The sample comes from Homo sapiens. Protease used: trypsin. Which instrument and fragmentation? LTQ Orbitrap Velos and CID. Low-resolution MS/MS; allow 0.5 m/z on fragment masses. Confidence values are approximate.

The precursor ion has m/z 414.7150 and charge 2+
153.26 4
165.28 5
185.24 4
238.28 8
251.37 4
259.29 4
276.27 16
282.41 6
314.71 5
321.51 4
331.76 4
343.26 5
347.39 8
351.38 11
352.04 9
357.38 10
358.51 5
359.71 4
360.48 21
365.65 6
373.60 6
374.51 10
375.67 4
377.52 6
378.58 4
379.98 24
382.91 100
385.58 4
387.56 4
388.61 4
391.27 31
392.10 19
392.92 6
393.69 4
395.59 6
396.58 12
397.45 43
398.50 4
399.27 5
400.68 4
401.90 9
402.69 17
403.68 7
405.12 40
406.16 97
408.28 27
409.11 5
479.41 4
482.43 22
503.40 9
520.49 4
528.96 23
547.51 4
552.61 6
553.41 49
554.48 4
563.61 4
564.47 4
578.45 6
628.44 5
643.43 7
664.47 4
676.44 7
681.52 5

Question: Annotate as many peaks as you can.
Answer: y1 (153.26) | b2-NH3 (259.29) | b2 (276.27) | y2 (282.41) | b3 (347.39) | precursor-H2O++ (406.16) | y4 (482.43) | b5 (547.51) | y5 (553.41) | y5 isotope (554.48) | y6-NH3 (664.47) | b6 (676.44) | y6 (681.52)

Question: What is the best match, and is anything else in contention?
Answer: M[Oxidation]QASIEK[Label:13C(6)]
Reliability: 99%
Other contenders: n/a

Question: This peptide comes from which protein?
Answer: Nucleophosmin (NPM1, P06748), residues 251 to 257.

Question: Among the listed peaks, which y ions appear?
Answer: y1, y2, y4, y5 and y6.

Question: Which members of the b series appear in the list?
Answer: b2, b3, b5 and b6.